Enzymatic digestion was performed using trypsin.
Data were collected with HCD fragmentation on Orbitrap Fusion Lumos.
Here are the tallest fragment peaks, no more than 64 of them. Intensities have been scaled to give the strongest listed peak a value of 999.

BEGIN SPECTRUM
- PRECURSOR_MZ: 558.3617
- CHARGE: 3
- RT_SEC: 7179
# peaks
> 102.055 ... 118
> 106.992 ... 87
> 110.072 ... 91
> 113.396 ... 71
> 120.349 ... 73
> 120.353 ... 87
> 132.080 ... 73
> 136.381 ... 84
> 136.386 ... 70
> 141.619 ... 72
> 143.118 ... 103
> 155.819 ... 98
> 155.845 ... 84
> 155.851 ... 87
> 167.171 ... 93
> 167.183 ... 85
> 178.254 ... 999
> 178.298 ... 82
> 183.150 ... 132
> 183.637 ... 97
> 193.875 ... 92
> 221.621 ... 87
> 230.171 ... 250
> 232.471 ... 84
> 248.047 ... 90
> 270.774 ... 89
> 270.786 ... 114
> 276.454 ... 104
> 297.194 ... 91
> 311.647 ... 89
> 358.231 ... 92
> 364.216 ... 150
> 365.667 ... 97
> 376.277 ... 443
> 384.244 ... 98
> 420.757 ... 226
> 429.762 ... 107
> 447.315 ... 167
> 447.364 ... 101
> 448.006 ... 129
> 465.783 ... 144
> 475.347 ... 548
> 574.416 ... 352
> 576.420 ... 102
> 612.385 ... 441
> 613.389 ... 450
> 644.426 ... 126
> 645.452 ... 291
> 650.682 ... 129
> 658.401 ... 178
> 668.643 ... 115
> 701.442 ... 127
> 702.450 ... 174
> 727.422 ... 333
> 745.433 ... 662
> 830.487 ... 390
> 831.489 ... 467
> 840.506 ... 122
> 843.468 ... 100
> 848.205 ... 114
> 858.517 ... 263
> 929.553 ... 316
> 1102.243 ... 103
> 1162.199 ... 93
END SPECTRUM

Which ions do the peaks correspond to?
E immonium = 102.06, intact tag = 230.17, y1+ = 376.28, y2+ = 475.35, y3+ = 574.42, y4+ = 645.45, b4+ = 658.40, b5-H2O+ = 727.42, b5+ = 745.43, b6-H2O+ = 840.51, b6+ = 858.52, b7+ = 929.55

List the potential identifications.
#1 [TMT6plex]-ESLVSLAVAVVK[TMT6plex], confident, 99%

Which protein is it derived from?
Uncharacterized protein (Dhaf_1041, B8FZM7), residues 56 to 67.

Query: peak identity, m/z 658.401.
m/z 658.401 is labelled b4+, which refers to the first 4 residues (ESLV), charge 1+.

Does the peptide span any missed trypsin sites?
There are none.

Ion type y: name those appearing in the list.
y1, y2, y3 and y4.